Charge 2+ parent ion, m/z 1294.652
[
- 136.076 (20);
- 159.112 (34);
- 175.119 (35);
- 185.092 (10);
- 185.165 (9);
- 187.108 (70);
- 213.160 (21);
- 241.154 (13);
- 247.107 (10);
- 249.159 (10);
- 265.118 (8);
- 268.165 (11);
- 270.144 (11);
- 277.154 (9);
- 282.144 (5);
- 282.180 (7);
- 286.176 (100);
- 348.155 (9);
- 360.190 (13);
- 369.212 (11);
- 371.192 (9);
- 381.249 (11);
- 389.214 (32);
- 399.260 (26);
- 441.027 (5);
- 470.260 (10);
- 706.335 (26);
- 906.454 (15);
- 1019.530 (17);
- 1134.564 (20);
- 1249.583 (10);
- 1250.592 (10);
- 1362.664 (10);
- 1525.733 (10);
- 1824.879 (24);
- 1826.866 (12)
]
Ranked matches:
1. SVVLYTTPTTYIDDITVTTDVDR (99%)
Elemental formula: C114H182N26O42
Explained intensity: 83%
Cleavages seen: 13 of 22
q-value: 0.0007
Protein: Beta-glucuronidase (Gusb, P06760)
Position in protein: 216-238
Species: Rattus norvegicus
Stretches of unproven order: S1-V2, Y5-T7, P8-T10, T16-V17, T18-D20, V21-D22
Annotated peaks: y_1+ +R 175.119, y_3+ +VD 389.214, y_6+ +TTD 706.335, y_8+ +TV 906.454, y_9+ +I 1019.530, y_10+ +D 1134.564, y_11+ +D 1249.583, y_12+ +I 1362.664, y_13+ +Y 1525.733, y_16+ +PTT 1824.879, b_2+ +SV 187.108, b_3+ +V 286.176, b_4+ +L 399.260, b_3-H2O+ 268.165, b_4-H2O+ 381.249, a_2+ 159.112, int(VL-CO) 185.165, int(VL) 213.160, int(YT-H2O) 247.107, int(LY-CO) 249.159, int(YT) 265.118, int(LY) 277.154, immonium Y 136.076, y_11+ 13C 1250.592

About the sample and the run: The sample under study is from Rattus norvegicus. Sample conditions: method: nanoLC-MS/MS, data-dependent acquisition, label-free. The protein sample was treated with trypsin for digestion.